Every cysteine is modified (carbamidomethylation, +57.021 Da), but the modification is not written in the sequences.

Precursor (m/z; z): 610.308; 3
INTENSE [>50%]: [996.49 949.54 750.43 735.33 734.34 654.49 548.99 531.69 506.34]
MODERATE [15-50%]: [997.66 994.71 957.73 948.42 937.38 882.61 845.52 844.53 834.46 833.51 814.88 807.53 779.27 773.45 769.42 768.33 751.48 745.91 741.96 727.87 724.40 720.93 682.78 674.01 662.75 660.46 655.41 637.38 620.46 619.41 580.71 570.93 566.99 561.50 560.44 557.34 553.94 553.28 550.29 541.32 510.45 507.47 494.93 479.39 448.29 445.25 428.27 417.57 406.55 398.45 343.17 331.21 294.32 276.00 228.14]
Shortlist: {"NSEPLINLDVNNPDFK": "very strong, 99%"}
PTMs: none
Elemental formula: C80H125N21O28
Monoisotopic mass: 1827.9003 Da
Matched intensity: 36%
Bond coverage: 12 of 15
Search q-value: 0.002
Labelled peaks: 294.32 y2 +FK, 506.34 y4 +PD, 620.46 y5 +N, 734.34 y6 +N, 833.51 y7 +V, 948.42 y8 +D, 531.69 y9^2+ +L, 814.88 y14^2+, 331.21 b3 +NSE, 428.27 b4 +P, 541.32 b5 +L, 654.49 b6 +I, 996.49 b9 +NLD, 662.75 b12^2+ +VNN, 768.33 b7 or b14^2+, 507.47 y4 M+1, 655.41 b6 M+1, 997.66 b9 M+1

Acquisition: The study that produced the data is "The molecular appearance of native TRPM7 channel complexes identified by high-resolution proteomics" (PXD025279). Membrane fractions solubilised with CL-47 or CL-91, antibody pull-down on Dynabeads, SDS-PAGE, in-gel trypsin digestion, nanoLC C18, Orbitrap Elite, label-free quantification. Proteins were digested with trypsin. Run on LTQ Orbitrap Elite. Fragment m/z values are accurate only to about 0.5.